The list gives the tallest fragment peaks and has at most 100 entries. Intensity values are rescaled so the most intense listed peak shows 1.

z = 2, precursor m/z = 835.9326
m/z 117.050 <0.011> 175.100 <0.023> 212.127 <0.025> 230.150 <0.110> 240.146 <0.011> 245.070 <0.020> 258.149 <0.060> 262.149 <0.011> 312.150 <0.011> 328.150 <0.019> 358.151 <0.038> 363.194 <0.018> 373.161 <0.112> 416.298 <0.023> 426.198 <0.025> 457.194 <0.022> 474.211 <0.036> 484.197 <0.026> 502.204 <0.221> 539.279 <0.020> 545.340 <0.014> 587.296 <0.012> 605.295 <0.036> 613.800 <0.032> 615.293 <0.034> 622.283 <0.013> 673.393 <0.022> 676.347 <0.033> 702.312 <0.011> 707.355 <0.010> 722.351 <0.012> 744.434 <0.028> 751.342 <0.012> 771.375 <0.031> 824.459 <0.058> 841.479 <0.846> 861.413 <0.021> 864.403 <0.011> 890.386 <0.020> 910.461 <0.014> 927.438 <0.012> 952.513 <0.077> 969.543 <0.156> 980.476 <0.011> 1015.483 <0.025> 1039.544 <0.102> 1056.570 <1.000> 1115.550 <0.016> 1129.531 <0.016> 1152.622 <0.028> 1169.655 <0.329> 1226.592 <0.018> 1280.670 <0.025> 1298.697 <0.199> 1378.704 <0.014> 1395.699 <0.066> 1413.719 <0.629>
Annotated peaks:
230.150,a2
416.298,y3
426.198,PAQE internal
484.197,b4-H2O
502.204,b4
539.279,PAQEL internal
545.340,y4
587.296,a5
615.293,b5
673.393,y5
707.355,y12^2
744.434,y6
824.459,y7-NH3
841.479,y7
927.438,b8
952.513,y8-NH3
969.543,y8
980.476,b9-H2O
1039.544,y9-NH3
1056.570,y9
1152.622,y10-NH3
1169.655,y10
1280.670,y11-H2O
1298.697,y11
1395.699,y12-H2O
1413.719,y12
Putative IDs:
1) [Carbamidomethyl]-SLDEISQPAQELKR - 60%
Precursor neutral mass: 1669.851 Da

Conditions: Organism: Homo sapiens. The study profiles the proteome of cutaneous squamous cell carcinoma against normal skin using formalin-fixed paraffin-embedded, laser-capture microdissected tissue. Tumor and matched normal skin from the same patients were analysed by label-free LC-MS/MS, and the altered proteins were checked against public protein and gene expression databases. Recorded for this sample: material: skin tissue, formalin-fixed paraffin-embedded, laser-capture microdissected; clinical group: cutaneous squamous cell carcinoma tumor. Protein digestion was performed with trypsin. The data come from LTQ Orbitrap.